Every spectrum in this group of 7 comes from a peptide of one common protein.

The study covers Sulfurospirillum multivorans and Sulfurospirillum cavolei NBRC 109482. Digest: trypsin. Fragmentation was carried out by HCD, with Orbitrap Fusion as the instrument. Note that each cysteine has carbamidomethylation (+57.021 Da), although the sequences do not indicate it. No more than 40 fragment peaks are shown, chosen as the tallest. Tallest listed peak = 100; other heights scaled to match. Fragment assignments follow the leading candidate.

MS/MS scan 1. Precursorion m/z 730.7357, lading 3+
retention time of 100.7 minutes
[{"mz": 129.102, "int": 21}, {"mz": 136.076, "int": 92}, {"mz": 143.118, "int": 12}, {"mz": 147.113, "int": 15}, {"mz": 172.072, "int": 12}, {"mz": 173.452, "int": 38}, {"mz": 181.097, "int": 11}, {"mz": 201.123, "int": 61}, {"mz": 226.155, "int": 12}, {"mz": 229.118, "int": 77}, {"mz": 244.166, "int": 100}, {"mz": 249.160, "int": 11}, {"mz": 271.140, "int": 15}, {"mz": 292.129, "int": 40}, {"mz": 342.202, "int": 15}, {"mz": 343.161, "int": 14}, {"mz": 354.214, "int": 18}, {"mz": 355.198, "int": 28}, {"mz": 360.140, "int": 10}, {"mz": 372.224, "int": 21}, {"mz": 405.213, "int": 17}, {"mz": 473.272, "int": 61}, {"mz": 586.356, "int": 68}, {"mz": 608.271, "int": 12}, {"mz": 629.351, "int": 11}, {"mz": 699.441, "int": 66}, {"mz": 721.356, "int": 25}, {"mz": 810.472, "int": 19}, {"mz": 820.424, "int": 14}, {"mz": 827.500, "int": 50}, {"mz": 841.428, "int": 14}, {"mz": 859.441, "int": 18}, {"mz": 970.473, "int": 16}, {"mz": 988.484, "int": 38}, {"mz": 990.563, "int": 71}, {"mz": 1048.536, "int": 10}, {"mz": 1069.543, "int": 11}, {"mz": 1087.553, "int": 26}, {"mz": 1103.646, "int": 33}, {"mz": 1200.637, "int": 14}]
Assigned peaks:
ion	m/z
y1	147.113
y2	244.166
y3	372.224
y4	473.272
y5	586.356
y6	699.441
y7	827.500
y8	990.563
y9	1103.646
b2	229.118
b3	342.202
b6	629.351
b8	859.441
b9	988.484
b10	1087.553
b11	1200.637
y1-H2O	129.102
y2-H2O	226.155
y3-H2O	354.214
y3-NH3	355.198
y7-NH3	810.472
b8-H2O	841.428
b9-H2O	970.473
b10-H2O	1069.543
a2	201.123
internal-YQ	292.129
internal-TEE	360.140
internal-LYQ	405.213
imm(Y)	136.076
Putative IDs:
1. VELSSLTEEVLYQILTQPK | 99%

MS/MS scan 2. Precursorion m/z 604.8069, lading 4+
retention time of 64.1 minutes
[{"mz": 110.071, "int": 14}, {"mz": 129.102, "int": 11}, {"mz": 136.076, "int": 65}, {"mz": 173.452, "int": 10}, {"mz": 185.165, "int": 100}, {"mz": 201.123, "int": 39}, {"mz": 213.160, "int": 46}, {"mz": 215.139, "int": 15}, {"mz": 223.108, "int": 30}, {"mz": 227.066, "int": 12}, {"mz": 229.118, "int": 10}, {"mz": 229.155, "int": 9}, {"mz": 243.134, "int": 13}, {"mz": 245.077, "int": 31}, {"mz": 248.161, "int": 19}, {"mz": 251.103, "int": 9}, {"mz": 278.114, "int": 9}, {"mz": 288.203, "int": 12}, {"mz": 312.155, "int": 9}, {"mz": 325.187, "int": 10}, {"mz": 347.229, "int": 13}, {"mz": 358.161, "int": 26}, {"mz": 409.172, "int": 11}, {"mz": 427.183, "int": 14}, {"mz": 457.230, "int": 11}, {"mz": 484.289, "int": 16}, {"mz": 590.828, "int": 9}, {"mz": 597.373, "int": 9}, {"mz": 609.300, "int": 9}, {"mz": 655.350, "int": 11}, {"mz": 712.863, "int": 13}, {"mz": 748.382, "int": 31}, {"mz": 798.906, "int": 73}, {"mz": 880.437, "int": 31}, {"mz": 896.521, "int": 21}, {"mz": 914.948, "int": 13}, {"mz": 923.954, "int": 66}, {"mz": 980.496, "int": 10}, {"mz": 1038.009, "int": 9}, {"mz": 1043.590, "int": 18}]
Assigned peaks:
ion	m/z
y2	248.161
y3	347.229
y4	484.289
y5	597.373
y8	896.521
y9	1043.590
y10^2	590.828
y11^2	655.350
y12^2	712.863
y13^2	748.382
y14^2	798.906
y15^2	880.437
y16^2	923.954
y17^2	980.496
y18^2	1038.009
b2	213.160
b4	457.230
y1-H2O	129.102
y16-H2O^2	914.948
a2	185.165
internal-IS	201.123
internal-LE-CO	215.139
internal-SY-CO	223.108
internal-ED-H2O	227.066
internal-DI	229.118
internal-LE	243.134
internal-ED	245.077
internal-SY	251.103
internal-LED	358.161
imm(H)	110.071
imm(Y)	136.076
Putative IDs:
1. VLEDISYTADEHFGEILHVTK | 99%

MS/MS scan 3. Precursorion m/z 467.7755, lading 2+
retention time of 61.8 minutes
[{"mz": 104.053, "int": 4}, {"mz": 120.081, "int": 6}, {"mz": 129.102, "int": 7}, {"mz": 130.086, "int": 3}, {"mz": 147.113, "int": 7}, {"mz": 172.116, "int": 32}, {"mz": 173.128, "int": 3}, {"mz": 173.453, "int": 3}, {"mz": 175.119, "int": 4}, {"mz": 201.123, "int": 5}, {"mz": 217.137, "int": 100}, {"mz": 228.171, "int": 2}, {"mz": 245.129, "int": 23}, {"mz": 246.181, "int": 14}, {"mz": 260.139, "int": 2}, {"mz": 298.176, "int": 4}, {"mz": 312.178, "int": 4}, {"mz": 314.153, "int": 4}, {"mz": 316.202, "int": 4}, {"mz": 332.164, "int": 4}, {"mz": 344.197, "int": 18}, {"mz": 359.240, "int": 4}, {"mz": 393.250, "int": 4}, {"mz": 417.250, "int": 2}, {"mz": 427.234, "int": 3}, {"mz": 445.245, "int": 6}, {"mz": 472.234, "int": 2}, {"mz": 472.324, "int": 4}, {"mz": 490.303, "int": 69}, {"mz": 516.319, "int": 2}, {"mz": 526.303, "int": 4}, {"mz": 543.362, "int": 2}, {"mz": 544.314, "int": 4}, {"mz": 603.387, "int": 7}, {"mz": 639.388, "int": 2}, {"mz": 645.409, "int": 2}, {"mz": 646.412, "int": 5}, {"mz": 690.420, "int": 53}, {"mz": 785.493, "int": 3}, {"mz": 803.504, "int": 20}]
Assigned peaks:
ion	m/z
y1	147.113
y2	246.181
y3	393.250
y4	490.303
y5	603.387
y6	690.420
y7	803.504
b2	245.129
b3	332.164
b4	445.245
y1-H2O	129.102
y1-NH3	130.086
y2-H2O	228.171
y7-H2O	785.493
b3-H2O	314.153
b4-H2O	427.234
a2	217.137
a4	417.250
internal-LS-CO	173.128
internal-LS	201.123
internal-SLP	298.176
internal-PFV	344.197
imm(M)	104.053
imm(F)	120.081
Putative IDs:
1. MLSLPFVK | 99%

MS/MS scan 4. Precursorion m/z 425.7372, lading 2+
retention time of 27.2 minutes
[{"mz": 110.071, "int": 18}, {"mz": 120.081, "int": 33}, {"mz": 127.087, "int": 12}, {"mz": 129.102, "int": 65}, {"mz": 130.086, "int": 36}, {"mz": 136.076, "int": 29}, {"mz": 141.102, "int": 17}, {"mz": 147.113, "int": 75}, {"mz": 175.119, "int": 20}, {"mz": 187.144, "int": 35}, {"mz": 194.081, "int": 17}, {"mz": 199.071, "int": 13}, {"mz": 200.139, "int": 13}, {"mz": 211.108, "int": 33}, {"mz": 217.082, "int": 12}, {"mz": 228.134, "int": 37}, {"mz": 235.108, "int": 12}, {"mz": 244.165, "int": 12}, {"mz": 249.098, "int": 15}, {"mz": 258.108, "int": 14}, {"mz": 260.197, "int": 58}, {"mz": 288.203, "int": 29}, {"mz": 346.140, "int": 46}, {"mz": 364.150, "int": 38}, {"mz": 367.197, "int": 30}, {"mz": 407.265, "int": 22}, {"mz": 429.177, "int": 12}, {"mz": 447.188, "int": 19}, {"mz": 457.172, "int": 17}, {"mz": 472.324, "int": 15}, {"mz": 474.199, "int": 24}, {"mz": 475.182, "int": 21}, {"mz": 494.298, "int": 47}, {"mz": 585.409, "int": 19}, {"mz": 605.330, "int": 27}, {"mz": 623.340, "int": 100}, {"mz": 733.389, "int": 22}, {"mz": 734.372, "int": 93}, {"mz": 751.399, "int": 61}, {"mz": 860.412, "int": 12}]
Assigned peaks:
ion	m/z
y1	147.113
y2	260.197
y3	407.265
y4	494.298
y5	623.340
y6	751.399
b2	228.134
y1-H2O	129.102
y1-NH3	130.086
y5-H2O	605.330
y6-H2O	733.389
y6-NH3	734.372
y6-H2O^2	367.197
b2-NH3	211.108
a2	200.139
internal-ES-H2O	199.071
internal-ES	217.082
internal-SF	235.108
internal-QE	258.108
internal-ESF-H2O	346.140
internal-ESF	364.150
imm(F)	120.081
Putative IDs:
1. VQESFIK | 99%

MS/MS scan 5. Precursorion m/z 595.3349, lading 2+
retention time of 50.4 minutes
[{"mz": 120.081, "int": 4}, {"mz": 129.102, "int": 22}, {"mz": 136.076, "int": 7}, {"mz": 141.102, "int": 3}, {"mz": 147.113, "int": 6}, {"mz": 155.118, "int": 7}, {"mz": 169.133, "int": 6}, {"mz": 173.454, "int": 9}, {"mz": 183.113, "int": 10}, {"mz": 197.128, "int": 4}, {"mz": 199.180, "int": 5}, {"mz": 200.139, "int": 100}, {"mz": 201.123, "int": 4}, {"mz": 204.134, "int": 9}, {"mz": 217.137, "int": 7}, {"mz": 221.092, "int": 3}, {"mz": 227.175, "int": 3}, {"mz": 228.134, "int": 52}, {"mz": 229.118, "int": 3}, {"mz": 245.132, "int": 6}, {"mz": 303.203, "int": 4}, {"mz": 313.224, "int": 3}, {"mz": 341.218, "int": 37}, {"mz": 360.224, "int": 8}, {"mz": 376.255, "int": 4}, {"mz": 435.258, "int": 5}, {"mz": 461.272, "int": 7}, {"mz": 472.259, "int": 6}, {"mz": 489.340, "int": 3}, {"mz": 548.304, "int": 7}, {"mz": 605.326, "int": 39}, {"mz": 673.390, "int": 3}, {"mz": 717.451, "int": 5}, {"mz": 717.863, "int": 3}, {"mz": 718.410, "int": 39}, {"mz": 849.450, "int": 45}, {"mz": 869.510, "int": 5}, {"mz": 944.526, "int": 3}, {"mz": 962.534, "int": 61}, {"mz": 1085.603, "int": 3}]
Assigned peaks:
ion	m/z
y1	147.113
y2	204.134
y3	303.203
y4	360.224
y5	461.272
y6	548.304
y7	605.326
y8	718.410
y9	849.450
y10	962.534
b2	228.134
b3	341.218
b4	472.259
y1-H2O	129.102
y10-H2O	944.526
a2	200.139
a3	313.224
internal-IL-CO	199.180
internal-LM-CO	217.137
internal-IL	227.175
internal-LM	245.132
Putative IDs:
1. NILMIGSTGVGK | 99%

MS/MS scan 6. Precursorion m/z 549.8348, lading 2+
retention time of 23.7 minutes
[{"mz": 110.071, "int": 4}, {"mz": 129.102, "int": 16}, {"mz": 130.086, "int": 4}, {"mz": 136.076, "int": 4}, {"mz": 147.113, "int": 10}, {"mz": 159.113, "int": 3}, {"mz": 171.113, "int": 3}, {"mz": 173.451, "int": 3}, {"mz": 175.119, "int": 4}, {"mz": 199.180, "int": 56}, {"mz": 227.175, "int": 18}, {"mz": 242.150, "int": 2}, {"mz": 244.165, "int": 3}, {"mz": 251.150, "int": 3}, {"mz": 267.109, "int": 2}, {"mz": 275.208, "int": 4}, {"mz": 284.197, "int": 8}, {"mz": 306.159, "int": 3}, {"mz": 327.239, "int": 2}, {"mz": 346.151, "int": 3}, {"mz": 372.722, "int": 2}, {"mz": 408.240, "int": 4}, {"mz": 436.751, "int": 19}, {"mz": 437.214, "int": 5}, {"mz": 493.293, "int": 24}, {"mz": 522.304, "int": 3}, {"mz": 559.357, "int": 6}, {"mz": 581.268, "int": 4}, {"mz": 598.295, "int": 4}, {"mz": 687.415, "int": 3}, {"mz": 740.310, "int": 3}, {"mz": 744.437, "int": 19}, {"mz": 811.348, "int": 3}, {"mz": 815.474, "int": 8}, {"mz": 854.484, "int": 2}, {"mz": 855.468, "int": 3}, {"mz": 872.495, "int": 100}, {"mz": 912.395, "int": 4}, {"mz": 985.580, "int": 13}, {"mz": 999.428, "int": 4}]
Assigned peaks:
ion	m/z
y1	147.113
y2	275.208
y5	559.357
y6	687.415
y7	744.437
y7^2	372.722
y8	815.474
y8^2	408.240
y9	872.495
y9^2	436.751
y10	985.580
y10^2	493.293
b2	227.175
b3	284.197
y1-H2O	129.102
y1-NH3	130.086
y9-NH3	855.468
b6-H2O	522.304
a2	199.180
internal-LG	171.113
internal-LGA	242.150
Putative IDs:
1. ILGAGQGNIKK | 99%

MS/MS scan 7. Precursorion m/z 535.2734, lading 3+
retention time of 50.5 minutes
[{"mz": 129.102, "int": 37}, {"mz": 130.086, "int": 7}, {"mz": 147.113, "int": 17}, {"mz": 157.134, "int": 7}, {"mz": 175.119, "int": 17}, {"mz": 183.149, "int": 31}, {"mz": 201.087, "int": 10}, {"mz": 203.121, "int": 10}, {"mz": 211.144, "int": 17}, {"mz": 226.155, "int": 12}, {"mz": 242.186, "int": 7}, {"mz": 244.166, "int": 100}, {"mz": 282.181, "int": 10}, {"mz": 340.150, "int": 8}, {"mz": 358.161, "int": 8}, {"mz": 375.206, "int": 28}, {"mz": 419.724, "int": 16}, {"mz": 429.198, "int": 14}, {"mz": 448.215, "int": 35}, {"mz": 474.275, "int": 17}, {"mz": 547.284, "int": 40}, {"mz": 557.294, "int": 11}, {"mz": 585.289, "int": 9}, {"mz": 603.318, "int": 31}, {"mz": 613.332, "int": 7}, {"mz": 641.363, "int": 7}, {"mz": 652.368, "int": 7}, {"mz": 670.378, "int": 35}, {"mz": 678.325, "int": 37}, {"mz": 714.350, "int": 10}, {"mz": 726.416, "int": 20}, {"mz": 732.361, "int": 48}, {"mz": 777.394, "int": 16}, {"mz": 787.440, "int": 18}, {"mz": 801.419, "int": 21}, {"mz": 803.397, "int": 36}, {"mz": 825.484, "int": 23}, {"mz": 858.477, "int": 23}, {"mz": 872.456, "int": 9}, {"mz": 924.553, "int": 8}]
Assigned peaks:
ion	m/z
y1	147.113
y2	244.166
y3	375.206
y4	474.275
y5	603.318
y6	732.361
y7	803.397
b2	242.186
b6	670.378
b7	801.419
b8	872.456
y1-H2O	129.102
y1-NH3	130.086
y2-H2O	226.155
y6-H2O	714.350
b6-H2O	652.368
internal-AE	201.087
internal-EEV-H2O	340.150
internal-EEV	358.161
internal-LEGE	429.198
Putative IDs:
1. LKLEGEMAEEVMPK | 99%

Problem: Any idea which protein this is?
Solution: ATP-dependent hsl protease ATP-binding subunit HslU (hslU, A0AA86ANB9, Sulfurospirillum multivorans).

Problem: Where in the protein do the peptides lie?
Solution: LKLEGEMAEEVMPK (37-50), NILMIGSTGVGK (51-62), MLSLPFVK (72-79), VQESFIK (194-200), ILGAGQGNIKK (201-211), VELSSLTEEVLYQILTQPK (328-346), VLEDISYTADEHFGEILHVTK (400-420).

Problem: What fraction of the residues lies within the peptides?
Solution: 21% (92 of 441 residues).